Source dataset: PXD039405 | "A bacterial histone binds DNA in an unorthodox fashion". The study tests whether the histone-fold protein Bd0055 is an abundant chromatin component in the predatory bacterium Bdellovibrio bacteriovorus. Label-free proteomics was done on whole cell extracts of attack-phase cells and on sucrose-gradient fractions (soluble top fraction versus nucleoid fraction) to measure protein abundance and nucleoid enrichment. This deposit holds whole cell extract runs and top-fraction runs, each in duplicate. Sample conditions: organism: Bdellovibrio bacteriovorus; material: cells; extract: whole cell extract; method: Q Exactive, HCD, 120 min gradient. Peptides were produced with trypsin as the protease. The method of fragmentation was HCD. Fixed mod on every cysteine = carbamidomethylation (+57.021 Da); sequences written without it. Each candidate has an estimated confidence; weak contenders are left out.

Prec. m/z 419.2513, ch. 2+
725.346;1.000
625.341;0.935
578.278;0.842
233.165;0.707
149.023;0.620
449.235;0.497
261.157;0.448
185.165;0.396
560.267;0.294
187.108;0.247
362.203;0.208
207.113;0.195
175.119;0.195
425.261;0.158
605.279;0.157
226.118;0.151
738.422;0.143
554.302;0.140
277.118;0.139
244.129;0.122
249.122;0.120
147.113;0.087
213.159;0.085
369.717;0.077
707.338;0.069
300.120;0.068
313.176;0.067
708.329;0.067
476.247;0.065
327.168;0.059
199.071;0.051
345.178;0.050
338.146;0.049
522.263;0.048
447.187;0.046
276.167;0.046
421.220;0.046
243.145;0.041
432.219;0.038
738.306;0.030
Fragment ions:
y1 +R: 175.119
y3 +HL: 425.261
y4 +E: 554.302
y5 +A: 625.341
y5^2: 313.176
y6 +I: 738.422
y6^2: 369.717
b2 +VI: 213.159
a2: 185.165
int. AEH: 338.146
First choice: VIAEHLR
Confidence in the match: almost certain, 99%
Chemical formula: C37H64N12O10; Monoisotopic mass: 836.4868 Da; Precursor error: +1.4 ppm; Share of listed intensity explained: 25%; Backbone bonds with an ion: 5 of 6; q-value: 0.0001; Protein match: Inositol-1-monophosphatase (B9G79_02775, A0A1Z3N521); Observed mass: 836.488 Da
Further peaks fit a co-eluting peptide: IFESTNK, charge 2, m/z 419.72; its peaks: y1 147.113, y2 261.157, y3 362.203, y4 449.235, b5 578.278, y6 725.346